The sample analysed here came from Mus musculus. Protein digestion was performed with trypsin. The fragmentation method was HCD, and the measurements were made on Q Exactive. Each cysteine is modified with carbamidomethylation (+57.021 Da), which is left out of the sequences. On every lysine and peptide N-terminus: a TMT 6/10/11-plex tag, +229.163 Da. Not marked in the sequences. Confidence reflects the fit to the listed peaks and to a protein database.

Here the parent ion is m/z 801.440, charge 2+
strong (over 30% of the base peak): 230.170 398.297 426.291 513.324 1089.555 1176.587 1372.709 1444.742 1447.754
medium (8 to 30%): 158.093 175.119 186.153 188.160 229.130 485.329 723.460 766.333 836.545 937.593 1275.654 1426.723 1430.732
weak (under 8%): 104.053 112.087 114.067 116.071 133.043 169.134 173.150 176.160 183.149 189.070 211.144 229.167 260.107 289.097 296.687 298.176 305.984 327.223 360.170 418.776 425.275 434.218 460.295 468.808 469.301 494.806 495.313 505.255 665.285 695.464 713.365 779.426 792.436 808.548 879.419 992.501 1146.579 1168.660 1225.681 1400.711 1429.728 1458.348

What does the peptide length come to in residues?
A total of 13 residues.

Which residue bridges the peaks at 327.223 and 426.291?
Between the peaks lies a gap of 99.068, matching valine (V), for which the residue mass is 99.068.

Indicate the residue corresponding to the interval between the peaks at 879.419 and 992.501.
Taking the difference yields 113.082, in agreement with leucine or isoleucine (L/I), residue mass 113.084.

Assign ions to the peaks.
imm. M 104.053
imm. R-NH3 112.087
imm. C(cam) 133.043
y1-NH3 158.093
y1 175.119
int. PL-CO 183.149
int. GM 189.070
int. PL 211.144
y2-NH3 229.130
whole tag 230.170
int. AGM 260.107
int. CAG 289.097
int. SPL 298.176
b1 327.223
y3-NH3 360.170
a2 398.297
int. PLLT 425.275
b2 426.291
y4 434.218
a3 485.329
b3-H2O 495.313
y5 505.255
b3 513.324
y6 665.285
a5 695.464
b5 723.460
y7 766.333
parent-H2O(2+) 792.436
a6 808.548
b6 836.545
y8 879.419
b7 937.593
y9 992.501
y10 1089.555
b9 1168.660
y11 1176.587
b10 1225.681
y12 1275.654

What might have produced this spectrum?
PVSPLLTCAGMAR, 0.99

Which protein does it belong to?
Creatine kinase S-type, mitochondrial (Ckmt2, Q6P8J7), residues 231 to 243.